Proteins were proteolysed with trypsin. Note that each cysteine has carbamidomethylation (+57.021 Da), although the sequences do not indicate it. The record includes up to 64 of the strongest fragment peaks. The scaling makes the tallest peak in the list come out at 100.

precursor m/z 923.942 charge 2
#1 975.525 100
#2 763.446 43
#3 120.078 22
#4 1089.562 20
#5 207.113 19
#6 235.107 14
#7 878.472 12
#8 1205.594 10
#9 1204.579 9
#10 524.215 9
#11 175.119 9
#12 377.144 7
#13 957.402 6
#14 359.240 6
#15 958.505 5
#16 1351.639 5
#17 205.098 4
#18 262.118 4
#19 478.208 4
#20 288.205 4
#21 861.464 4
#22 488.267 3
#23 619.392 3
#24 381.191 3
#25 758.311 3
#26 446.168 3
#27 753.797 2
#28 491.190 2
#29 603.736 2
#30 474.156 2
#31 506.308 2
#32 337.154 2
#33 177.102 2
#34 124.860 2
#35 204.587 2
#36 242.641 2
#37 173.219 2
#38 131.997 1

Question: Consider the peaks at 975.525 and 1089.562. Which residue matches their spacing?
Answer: Subtraction gives 114.037, which matches the residue mass of asparagine (N) (114.043).

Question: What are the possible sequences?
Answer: SFFGGFDNPN(deam)GSLFAIR
P(correct): 99%

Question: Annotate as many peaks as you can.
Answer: 175.119 y(1)+ | 177.102 internal FG-CO | 205.098 internal FG | 207.113 a(2)+ | 235.107 b(2)+ | 262.118 internal FGG | 288.205 y(2)+ | 359.240 y(3)+ | 377.144 internal FDN | 478.208 b(5)-H2O+ | 488.267 y(9)++ | 506.308 y(4)+ | 619.392 y(5)+ | 758.311 b(7)+ | 763.446 y(7)+ | 878.472 y(8)+ | 958.505 y(9)-NH3+ | 975.525 y(9)+ | 1089.562 y(10)+

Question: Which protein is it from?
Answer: Uncharacterized protein (ACA1_131600, L8GMG8), residues 316 to 332.

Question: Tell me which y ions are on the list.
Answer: y1, y2, y3, y4, y5, y7, y8, y9 and y10.